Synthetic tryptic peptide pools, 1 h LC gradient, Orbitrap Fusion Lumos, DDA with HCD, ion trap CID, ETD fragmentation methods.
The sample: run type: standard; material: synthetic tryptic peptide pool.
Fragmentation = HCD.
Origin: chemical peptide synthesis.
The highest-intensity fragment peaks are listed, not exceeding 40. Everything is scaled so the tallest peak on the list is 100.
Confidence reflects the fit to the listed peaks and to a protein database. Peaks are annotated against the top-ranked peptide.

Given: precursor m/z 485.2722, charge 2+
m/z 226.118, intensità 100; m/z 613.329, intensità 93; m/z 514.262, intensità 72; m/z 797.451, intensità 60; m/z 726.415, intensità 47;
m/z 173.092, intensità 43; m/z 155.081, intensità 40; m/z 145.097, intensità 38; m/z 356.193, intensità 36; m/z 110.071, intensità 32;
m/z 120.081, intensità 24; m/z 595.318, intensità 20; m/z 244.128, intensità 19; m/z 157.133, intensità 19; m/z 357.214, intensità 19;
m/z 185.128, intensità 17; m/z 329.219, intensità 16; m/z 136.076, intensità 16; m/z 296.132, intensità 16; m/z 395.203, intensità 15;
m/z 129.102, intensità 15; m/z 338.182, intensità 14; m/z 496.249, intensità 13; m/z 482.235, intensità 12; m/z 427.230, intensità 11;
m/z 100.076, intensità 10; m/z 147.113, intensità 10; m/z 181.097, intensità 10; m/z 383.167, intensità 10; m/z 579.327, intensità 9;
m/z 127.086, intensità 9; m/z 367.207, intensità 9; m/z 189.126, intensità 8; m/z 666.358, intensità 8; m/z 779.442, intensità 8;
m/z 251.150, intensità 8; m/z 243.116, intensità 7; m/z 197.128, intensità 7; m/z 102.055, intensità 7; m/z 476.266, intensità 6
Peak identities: 356.193 -> y3 | 427.230 -> y4 | 514.262 -> y5 | 613.329 -> y6 | 726.415 -> y7 | 797.451 -> y8 | 173.092 -> b2 | 244.128 -> b3 | 357.214 -> b4 | 338.182 -> y3-H2O | 496.249 -> y5-H2O | 595.318 -> y6-H2O | 779.442 -> y8-H2O | 155.081 -> b2-H2O | 226.118 -> b3-H2O | 367.207 -> b8-H2O 2+ | 145.097 -> a2 | 329.219 -> a4 | 476.266 -> precursor-H2O 2+ | 157.133 -> int(AL-CO) | 185.128 -> int(AL) | 296.132 -> int(SAH) | 383.167 -> int(SAHS) | 395.203 -> int(VSAH) | 110.071 -> immonium H
Proposed sequence: ATALVSAHSL [99%]
Modifications: none; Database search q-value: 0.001; Observed mass: 968.530 Da; Residues whose order the peaks leave open: A1-T2, H8-L10